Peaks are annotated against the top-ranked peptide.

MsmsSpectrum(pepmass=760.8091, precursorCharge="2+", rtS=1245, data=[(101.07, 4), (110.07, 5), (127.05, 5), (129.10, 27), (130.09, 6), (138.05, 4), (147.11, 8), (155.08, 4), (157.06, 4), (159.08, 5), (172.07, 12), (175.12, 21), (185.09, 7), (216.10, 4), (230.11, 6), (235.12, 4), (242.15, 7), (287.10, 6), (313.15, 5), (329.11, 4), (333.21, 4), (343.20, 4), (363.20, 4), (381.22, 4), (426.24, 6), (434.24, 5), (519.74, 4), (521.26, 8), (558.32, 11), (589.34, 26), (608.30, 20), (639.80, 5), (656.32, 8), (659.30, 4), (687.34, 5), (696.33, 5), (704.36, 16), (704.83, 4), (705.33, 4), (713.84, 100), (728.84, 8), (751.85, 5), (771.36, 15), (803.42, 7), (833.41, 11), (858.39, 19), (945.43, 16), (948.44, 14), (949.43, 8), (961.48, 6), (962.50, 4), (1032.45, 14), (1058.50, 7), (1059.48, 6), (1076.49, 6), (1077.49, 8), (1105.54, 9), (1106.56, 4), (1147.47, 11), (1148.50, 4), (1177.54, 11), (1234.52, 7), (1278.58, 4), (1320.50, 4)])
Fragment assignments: y1 = 175.12 | y3 = 363.20 | y4 = 434.24 | y5 = 521.26 | y6 = 608.30 | y7 = 771.36 | y8 = 858.39 | y9 = 945.43 | y10 = 1032.45 | y11 = 1147.47 | y12 = 1234.52 | b2 = 172.07 | b3 = 287.10
Ranking: {"GNDSDSSSYSSASTR": 0.99}
Intensity explained: 26% | Backbone bonds with an ion: 12 of 14 | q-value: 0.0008 | Protein: Golgin subfamily A member 3 (GOLGA3, Q08378) | Measured neutral mass: 1519.604 Da | Cleavage: one end was not made by the enzyme

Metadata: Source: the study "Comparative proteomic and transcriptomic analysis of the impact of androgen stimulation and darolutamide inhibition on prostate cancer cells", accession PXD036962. Source species: Homo sapiens. enzyme=trypsin. Instrument: Q Exactive Plus (fragmentation by HCD).